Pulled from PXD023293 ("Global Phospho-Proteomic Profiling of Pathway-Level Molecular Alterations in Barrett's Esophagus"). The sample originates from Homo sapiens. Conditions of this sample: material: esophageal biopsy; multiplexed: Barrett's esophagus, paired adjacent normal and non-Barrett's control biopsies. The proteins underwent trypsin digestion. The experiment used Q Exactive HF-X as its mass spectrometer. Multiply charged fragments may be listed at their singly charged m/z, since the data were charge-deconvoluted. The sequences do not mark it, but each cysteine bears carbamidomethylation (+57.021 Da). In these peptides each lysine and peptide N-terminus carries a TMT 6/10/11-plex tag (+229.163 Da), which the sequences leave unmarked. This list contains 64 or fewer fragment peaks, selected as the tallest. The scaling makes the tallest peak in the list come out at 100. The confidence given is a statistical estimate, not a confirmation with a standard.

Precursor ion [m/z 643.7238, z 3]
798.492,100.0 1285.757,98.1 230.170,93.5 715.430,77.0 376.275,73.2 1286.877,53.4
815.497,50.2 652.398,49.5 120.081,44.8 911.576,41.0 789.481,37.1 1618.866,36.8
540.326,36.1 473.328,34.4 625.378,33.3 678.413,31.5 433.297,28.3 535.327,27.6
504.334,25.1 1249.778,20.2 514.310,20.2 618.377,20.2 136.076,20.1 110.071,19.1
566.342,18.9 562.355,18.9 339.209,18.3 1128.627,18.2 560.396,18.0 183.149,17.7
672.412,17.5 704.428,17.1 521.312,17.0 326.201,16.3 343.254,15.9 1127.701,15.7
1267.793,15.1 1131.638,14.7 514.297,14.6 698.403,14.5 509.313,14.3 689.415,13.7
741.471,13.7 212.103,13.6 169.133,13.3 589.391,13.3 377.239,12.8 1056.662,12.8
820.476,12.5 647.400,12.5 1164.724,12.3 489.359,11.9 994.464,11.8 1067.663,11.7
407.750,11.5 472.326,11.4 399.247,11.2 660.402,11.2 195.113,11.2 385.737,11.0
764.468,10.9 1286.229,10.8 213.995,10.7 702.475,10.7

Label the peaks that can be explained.
798.492 b6; 230.170 cleaved tag; 715.430 y5; 376.275 y1; 120.081 immonium F; 911.576 b7; 433.297 y2; 504.334 y3; 618.377 y4; 566.342 y9++; 343.254 b1; 698.403 y5-NH3; 741.471 b5; 1067.663 b9

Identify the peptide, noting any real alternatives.
LIADVGLVGFPNAGK - confident

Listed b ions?
b1, b5, b6, b7 and b9.